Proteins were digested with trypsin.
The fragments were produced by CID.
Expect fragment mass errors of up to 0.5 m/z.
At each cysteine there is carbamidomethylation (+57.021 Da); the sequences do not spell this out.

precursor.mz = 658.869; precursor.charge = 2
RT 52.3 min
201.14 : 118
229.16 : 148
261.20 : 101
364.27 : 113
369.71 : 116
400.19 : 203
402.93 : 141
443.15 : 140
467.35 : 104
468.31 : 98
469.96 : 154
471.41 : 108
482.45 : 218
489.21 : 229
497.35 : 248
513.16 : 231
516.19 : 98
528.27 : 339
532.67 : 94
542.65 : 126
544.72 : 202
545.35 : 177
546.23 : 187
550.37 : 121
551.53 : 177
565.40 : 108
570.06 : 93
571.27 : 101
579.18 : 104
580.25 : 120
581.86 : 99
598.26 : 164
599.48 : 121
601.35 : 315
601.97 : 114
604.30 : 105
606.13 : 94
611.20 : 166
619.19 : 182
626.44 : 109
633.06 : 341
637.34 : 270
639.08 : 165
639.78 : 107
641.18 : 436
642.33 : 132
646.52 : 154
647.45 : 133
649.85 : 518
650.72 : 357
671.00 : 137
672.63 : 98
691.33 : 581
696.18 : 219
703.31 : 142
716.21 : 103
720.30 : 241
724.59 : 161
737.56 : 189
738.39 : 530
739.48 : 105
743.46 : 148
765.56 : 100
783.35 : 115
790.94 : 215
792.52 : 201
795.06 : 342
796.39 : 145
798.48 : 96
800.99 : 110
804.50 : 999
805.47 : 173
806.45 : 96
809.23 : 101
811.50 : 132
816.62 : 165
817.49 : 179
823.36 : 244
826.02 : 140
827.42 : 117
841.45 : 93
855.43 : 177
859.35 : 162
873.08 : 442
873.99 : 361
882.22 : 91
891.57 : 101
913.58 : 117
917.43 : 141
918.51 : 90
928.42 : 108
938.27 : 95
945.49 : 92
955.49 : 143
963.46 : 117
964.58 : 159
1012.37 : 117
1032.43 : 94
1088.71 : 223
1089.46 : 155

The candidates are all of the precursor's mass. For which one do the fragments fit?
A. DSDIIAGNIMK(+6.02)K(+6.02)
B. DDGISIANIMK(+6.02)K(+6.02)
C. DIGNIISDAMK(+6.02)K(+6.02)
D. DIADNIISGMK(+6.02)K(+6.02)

(C)
Count the b and y ions that match: 3 for A, 3 for B, 14 for C and 5 for D.

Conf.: 0.99
Fragment ions: 201.14 = a2, 229.16 = b2, 400.19 = b4, 489.21 = y4, 513.16 = b5, 601.35 = y11++, 604.30 = y5, 626.44 = b6, 649.85 = prec-H2O++, 691.33 = y6, 804.50 = y7, 805.47 = y7 iso1, 917.43 = y8, 918.51 = y8 iso1, 1012.37 = b10-H2O, 1088.71 = y10